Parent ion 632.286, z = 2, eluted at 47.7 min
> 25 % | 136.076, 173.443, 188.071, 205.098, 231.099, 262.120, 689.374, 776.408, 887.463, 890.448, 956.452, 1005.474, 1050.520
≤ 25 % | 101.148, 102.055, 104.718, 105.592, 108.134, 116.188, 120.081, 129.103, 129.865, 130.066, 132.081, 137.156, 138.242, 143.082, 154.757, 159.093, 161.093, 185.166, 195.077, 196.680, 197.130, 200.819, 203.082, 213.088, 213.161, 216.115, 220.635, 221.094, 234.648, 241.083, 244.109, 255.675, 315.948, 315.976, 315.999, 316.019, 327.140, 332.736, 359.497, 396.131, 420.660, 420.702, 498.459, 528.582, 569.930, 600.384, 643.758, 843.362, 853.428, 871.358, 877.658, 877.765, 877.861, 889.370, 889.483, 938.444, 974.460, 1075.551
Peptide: EEDNSGRTLGW
Probability: 99%
Mods: none; Elemental formula: C52H78N16O21; Intensity explained: 36%; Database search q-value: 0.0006; Protein's organism: Homo sapiens; Precursor neutral mass: 1262.557 Da
Peak assignments:
102.055 a1
159.093 imm(W)
205.098 y1
231.099 a2
241.083 b2-18
244.109 y2-18
262.120 y2
689.374 y6
776.408 y7
871.358 b8-18
889.370 b8
890.448 y8
1005.474 y9

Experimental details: Species: Homo sapiens. Measurement was carried out with no protease digestion. The mass spectrometer was Orbitrap Fusion.